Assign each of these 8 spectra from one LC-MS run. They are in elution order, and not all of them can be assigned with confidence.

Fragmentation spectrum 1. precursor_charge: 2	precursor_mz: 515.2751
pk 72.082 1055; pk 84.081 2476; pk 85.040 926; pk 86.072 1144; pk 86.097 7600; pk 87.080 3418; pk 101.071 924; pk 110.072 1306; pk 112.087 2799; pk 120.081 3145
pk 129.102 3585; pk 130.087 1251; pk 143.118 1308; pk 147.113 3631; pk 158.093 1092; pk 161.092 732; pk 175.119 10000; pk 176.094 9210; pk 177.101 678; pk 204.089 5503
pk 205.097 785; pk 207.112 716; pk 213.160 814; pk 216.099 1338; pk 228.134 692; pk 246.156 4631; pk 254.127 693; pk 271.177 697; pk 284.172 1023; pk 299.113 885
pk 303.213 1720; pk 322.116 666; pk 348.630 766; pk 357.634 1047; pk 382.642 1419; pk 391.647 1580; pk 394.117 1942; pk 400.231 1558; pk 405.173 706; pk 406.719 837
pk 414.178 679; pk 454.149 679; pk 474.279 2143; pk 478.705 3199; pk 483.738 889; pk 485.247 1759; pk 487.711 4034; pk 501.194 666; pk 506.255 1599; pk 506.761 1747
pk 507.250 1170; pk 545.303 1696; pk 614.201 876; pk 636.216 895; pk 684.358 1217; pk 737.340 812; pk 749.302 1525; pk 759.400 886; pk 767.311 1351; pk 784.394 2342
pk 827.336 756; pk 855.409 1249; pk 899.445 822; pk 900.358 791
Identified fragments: 175.119 y1; 86.097 immonium L/I; 246.156 y2; 112.087 immonium R-NH3; 784.394 b7; 485.247 b4; 506.761 precursor-NH3++; 545.303 y5; 158.093 y1-NH3; 72.082 immonium V; 759.400 y7; 254.127 b2-NH3
Peptide call: [Carbamidomethyl]-GRVDGLEAR
Estimated probability: 0.40

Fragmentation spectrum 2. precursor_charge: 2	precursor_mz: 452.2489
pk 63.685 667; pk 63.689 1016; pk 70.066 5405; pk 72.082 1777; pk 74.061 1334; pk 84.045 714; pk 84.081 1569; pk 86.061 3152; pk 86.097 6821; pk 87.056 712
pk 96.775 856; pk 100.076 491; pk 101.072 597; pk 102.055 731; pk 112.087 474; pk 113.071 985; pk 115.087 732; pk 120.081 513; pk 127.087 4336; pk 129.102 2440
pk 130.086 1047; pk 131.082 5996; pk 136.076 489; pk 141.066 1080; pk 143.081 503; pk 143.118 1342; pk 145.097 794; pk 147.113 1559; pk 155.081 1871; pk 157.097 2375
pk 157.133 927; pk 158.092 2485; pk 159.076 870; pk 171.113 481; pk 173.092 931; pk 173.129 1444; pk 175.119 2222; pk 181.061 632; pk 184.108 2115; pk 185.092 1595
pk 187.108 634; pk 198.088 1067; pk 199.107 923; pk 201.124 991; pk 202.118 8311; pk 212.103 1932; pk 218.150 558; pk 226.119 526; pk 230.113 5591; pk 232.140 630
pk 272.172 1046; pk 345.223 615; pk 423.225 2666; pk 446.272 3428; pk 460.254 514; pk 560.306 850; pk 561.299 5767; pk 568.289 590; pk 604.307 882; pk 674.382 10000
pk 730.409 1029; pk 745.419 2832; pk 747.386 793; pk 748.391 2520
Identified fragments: 674.382 y6; 202.118 a2; 86.097 immonium L/I; 131.082 a1; 561.299 y5; 230.113 b2; 446.272 y4; 745.419 y7; 158.092 y1-NH3; 175.119 y1; 212.103 b2-H2O; 143.118 internal IG-CO; 74.061 immonium T; 159.076 b1; 232.140 y2; 345.223 y3; 171.113 internal IG; 112.087 immonium R-NH3
Peptide call: [Carbamidomethyl]-TALDTIGR
Estimated probability: 0.85
PTMs: carbamidomethylation on the N-terminus
Calculated mass: 902.4821 Da
Explained intensity: 51%
Residues whose order the peaks leave open: none

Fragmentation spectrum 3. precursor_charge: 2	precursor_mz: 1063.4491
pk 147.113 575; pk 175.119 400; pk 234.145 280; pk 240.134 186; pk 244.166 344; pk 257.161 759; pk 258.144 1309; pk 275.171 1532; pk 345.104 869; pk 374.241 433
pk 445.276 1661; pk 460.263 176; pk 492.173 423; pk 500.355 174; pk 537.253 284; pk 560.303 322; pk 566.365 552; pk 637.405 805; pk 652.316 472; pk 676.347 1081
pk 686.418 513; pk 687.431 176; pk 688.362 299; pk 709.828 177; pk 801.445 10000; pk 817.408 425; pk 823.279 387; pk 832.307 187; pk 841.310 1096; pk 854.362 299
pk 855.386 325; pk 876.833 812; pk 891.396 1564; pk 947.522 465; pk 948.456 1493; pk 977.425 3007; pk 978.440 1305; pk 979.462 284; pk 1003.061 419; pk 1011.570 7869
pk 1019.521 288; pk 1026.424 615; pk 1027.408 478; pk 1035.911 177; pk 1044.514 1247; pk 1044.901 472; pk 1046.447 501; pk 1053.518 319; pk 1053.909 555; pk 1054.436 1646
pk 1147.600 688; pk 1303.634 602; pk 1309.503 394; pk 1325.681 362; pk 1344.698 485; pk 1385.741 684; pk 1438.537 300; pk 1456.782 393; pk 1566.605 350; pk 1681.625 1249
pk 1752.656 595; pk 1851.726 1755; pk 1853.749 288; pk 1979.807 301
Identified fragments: 977.425 y17++; 1851.726 b16; 445.276 y4; 1054.436 precursor-H2O++; 891.396 y15++; 275.171 y2; 258.144 y2-NH3; 1681.625 b14; 841.310 b14++; 345.104 b3; 876.833 b15++; 257.161 y2-H2O; 1303.634 y11; 1752.656 b15; 147.113 y1; 652.316 y11++; 374.241 y3; 817.408 y7; 492.173 b4; 1309.503 b11; 823.279 b7; 1566.605 b13; 560.303 y5; 1979.807 b17; 1438.537 b12; 688.362 y6; 832.307 b14-H2O++; 709.828 y12++
Peptide call: [Carbamidomethyl]-DGDFSEDQSRDEQDAVQK
Estimated probability: 0.55
Not ruled out: D[Carbamidomethyl]GDFSEDQSRDEQDAVQK (prob. 0.10); DGD[Carbamidomethyl]FSEDQSRDEQDAVQK (prob. 0.05)

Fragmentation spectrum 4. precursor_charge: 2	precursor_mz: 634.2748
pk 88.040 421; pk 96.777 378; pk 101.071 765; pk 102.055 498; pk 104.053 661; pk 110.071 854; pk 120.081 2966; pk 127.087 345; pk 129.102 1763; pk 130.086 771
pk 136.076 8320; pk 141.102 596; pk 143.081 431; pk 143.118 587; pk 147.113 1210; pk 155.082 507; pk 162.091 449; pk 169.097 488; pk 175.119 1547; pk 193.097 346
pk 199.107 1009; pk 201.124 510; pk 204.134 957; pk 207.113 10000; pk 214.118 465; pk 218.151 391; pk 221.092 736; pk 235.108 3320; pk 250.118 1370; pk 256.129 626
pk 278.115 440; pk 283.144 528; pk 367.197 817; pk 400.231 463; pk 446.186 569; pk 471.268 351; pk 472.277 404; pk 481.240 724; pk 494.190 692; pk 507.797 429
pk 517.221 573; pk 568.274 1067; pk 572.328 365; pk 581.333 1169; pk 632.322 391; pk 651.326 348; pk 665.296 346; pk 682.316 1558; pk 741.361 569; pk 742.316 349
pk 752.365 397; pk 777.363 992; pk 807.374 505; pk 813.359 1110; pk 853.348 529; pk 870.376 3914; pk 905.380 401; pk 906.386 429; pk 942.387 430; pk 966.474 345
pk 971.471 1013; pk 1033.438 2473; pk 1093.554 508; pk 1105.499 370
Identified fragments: -
Peptide call: unidentified

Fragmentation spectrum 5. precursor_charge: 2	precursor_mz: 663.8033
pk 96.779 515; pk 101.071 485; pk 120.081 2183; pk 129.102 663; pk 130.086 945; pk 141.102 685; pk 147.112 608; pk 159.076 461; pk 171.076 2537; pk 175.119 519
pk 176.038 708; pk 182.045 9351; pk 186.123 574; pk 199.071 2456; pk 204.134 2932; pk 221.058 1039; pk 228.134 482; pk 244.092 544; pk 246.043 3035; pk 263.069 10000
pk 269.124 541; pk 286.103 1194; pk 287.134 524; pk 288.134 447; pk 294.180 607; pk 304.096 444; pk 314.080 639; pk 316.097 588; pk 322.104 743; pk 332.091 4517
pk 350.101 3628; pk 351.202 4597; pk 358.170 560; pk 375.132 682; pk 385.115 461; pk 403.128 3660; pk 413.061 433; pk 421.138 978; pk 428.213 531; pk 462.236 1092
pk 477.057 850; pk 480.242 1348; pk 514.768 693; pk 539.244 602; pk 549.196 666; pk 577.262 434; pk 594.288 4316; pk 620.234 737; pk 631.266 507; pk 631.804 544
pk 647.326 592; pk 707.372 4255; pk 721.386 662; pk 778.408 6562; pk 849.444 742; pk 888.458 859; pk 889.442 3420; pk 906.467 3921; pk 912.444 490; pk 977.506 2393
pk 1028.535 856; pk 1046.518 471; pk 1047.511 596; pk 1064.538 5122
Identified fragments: 263.069 b2; 778.408 y6; 1064.538 y9; 332.091 b3-H2O; 594.288 y4; 707.372 y5; 906.467 y7; 403.128 b4-H2O; 350.101 b3; 889.442 y7-NH3; 199.071 b2-CH4SO; 977.506 y8; 120.081 immonium F; 480.242 y3; 286.103 b3-CH4SO; 462.236 y3-H2O; 421.138 b4; 130.086 y1-NH3; 888.458 y7-H2O; 322.104 a3; 620.234 b6; 549.196 b5; 129.102 y1-H2O; 147.112 y1; 294.180 y2; 1047.511 y9-NH3; 358.170 internal SAQA; 631.804 precursor-CH4SO++; 269.124 internal SAQ-H2O; 287.134 internal SAQ; 101.071 immonium Q; 228.134 internal LN; 1046.518 y9-H2O; 159.076 internal SA; 577.262 y4-NH3
Peptide call: DM[Oxidation]SAQALNE[Carbamidomethyl]FK
Estimated probability: 0.50
Not ruled out: DM[Oxidation]SAQALNEFK[Carbamidomethyl] (prob. 0.20)

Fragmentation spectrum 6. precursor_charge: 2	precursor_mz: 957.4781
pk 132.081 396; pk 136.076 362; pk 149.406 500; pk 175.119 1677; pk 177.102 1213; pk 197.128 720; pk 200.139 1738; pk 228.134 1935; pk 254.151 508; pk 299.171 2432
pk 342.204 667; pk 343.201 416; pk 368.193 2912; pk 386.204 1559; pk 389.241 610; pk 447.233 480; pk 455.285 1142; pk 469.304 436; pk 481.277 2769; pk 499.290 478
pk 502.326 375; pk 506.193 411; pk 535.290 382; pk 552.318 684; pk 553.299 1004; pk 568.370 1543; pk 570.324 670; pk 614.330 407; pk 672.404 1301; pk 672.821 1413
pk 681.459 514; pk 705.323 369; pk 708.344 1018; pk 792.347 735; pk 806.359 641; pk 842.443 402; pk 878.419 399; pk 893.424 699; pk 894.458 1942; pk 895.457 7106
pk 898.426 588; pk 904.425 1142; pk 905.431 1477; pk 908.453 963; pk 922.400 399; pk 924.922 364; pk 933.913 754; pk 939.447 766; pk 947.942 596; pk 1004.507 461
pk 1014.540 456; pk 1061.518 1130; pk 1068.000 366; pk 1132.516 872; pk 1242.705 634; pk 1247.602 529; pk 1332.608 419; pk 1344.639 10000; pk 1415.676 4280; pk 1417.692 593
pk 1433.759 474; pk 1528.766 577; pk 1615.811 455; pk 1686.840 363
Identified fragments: 1344.639 y13; 1415.676 y14; 368.193 b4-H2O; 481.277 b5-H2O; 299.171 b3; 228.134 b2; 200.139 a2; 175.119 y1; 386.204 b4; 905.431 y8; 672.821 y13++; 1061.518 y10; 708.344 y14++; 553.299 internal PGEGVL; 792.347 y7; 552.318 b6-H2O; 570.324 b6; 1528.766 y15; 1247.602 y12; 447.233 y4; 499.290 b5; 1004.507 y9; 1615.811 y16; 343.201 internal ASIA; 705.323 y6; 1686.840 y17
Peptide call: [Carbamidomethyl]-GLASIAPGEGVLSEEGSQR
Estimated probability: 0.55

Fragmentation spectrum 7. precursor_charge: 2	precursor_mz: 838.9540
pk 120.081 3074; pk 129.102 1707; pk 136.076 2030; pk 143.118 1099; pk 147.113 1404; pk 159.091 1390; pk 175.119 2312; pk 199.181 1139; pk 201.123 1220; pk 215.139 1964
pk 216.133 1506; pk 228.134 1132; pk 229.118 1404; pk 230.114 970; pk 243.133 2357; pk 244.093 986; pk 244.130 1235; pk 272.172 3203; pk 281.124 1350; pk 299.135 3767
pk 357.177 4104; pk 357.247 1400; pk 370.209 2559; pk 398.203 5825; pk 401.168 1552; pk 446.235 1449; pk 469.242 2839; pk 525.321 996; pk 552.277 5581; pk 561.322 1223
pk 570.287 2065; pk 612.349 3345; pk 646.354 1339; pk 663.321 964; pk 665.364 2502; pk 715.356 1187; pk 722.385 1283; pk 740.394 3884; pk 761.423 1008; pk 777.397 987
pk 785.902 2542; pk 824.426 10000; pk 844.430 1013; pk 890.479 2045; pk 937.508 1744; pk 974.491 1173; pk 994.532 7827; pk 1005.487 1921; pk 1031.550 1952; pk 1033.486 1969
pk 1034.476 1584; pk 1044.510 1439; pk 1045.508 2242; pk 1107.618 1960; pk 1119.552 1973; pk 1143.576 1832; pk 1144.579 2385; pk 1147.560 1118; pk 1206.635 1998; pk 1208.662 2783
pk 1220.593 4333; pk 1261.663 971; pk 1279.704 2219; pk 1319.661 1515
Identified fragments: 824.426 y8; 994.532 y10; 398.203 b5; 552.277 b7-H2O; 740.394 b9; 299.135 b4; 612.349 y6; 272.172 y2; 469.242 b6; 1208.662 y12; 370.209 a5; 665.364 b8-H2O; 175.119 y1; 1279.704 y13; 570.287 b7; 215.139 internal TL; 1107.618 y11; 937.508 y9; 281.124 b4-H2O; 722.385 b9-H2O; 244.130 internal SGV; 228.134 internal GVA
Peptide call: [Delta:H(2)C(2)]-AGSGVATLGLPDSPGVPR
Estimated probability: 0.90
PTMs: an acetaldehyde adduct on the N-terminus
Calculated mass: 1675.8893 Da
Explained intensity: 50%
Residues whose order the peaks leave open: A1-G4, P11-D12, S13-V16

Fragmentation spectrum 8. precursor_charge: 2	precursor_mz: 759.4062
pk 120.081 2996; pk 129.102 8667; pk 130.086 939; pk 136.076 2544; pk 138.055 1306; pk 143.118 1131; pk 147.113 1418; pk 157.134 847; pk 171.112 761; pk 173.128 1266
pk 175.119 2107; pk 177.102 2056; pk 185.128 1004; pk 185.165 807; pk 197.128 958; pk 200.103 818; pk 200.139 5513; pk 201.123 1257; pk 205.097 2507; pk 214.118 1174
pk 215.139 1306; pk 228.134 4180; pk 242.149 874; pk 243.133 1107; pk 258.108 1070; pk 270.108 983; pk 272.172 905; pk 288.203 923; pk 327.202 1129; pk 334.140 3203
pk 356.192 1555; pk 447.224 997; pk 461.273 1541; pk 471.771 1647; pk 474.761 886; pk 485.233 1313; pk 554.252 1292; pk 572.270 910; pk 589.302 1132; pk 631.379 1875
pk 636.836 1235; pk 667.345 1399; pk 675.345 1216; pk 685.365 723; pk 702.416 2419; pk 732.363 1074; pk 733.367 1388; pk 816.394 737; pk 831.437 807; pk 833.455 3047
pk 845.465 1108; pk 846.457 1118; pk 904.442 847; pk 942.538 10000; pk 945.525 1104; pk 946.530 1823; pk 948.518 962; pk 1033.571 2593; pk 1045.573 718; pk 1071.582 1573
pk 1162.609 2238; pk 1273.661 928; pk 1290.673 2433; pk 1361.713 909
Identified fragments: 129.102 a1; 200.139 a2; 228.134 b2; 833.455 y8; 1033.571 y10; 1290.673 y12; 702.416 y7; 1162.609 y11; 631.379 y6; 946.530 y9; 356.192 b3; 461.273 y4; 147.113 y1; 667.345 b6-H2O; 485.233 b4; 554.252 b5-H2O; 173.128 internal SL-CO; 201.123 internal SL; 636.836 y12-H2O++; 143.118 internal GL-CO; 258.108 internal QE; 130.086 y1-NH3; 1273.661 y12-NH3; 572.270 b5; 1361.713 y13; 242.149 internal AGL; 200.103 internal AQ; 171.112 internal GL; 816.394 b7
Peptide call: [Carbamidomethyl]-VAQESLMAGLSQVK
Estimated probability: 0.85
PTMs: carbamidomethylation on the N-terminus
Calculated mass: 1516.7919 Da
Explained intensity: 50%
Residues whose order the peaks leave open: G9-L10, S11-V13

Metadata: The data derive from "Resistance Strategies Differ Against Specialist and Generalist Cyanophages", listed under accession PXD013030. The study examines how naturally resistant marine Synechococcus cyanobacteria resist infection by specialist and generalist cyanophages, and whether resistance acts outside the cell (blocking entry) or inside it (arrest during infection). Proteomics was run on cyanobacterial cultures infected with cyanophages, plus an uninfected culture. Protease for the digest: trypsin. Peptides were fragmented with HCD and the spectra were recorded on Q Exactive.